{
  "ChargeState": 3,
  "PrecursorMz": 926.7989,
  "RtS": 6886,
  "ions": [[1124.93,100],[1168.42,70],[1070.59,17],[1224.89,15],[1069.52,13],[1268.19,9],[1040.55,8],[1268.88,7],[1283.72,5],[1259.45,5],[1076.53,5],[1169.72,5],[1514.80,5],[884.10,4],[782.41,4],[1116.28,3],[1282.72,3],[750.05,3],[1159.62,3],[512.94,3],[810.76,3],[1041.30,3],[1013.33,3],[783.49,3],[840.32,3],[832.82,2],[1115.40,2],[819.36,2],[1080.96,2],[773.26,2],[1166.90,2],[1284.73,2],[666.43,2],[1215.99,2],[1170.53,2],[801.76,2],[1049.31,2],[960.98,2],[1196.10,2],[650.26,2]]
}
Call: SGVSLSPAPIYSSDSHYTSLEQTVPR (confidence 60%); else other (confidence 40%)
Fragment matches: 1040.55 y18^2; 1124.93 y20^2; 1159.62 b12; 1168.42 y21^2; 1224.89 y22^2; 1268.19 y23^2; 1514.80 y13-18

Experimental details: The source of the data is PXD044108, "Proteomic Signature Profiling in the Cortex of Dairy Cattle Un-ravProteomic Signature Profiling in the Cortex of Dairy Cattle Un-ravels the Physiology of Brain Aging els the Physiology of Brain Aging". organism=Bos taurus. The sample: material: brain cortex; health: healthy; treatment: adult (7-12 years). The protein sample was treated with trypsin for digestion. The spectra come from LTQ Orbitrap, and fragmentation was by CID. MS2 resolution: low (0.5 m/z tolerance).